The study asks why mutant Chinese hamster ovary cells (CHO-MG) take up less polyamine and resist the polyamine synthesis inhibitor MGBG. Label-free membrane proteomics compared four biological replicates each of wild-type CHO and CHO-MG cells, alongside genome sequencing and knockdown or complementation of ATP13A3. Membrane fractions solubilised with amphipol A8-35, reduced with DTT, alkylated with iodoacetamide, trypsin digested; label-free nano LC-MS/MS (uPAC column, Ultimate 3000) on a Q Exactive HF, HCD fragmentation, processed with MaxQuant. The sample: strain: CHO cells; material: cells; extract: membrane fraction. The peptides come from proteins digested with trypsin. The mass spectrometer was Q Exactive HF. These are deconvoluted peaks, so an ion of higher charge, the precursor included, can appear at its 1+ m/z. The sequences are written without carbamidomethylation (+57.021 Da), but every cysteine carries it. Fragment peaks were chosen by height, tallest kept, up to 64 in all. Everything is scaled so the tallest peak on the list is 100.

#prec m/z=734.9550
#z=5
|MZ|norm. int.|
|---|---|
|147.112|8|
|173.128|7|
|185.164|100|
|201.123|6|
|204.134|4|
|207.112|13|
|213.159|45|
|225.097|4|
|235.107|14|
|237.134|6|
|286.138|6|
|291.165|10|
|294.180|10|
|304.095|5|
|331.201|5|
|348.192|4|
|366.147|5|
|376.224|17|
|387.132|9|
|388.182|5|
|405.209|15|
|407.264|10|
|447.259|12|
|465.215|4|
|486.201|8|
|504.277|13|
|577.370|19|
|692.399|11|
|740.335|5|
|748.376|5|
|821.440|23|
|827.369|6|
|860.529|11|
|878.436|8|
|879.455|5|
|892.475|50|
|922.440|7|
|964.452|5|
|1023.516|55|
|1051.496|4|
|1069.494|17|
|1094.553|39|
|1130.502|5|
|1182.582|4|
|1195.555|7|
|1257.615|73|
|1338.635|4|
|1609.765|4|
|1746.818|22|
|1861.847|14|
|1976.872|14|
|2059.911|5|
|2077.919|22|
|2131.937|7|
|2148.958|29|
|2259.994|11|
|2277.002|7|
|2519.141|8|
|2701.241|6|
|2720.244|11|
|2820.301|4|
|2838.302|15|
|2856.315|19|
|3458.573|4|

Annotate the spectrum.
147.112: y1 | 173.128: int. TV-CO | 185.164: a2 | 201.123: int. TV | 204.134: y2 | 213.159: b2 | 225.097: int. HS | 237.134: int. VH | 286.138: int. LDG | 291.165: y3 | 304.095: int. DGM | 388.182: y4-NH3 | 405.209: y4 | 504.277: y5 | 878.436: y8 | 1130.502: y20-NH3++ | 1195.555: y21++ | 1338.635: y12 | 1609.765: y14 | 1746.818: y15 | 1861.847: y16 | 1976.872: y17 | 2059.911: y18-H2O | 2077.919: y18 | 2131.937: y19-NH3 | 2148.958: y19 | 2259.994: y20-NH3 | 2277.002: y20 | 2519.141: y22 | 2701.241: y24-H2O | 2838.302: y25-H2O | 2856.315: y25 | 3458.573: y31

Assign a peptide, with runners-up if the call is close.
VLDGMTVVHSIELQATDDHDRPFTDCTIVNSGK (high, 99%)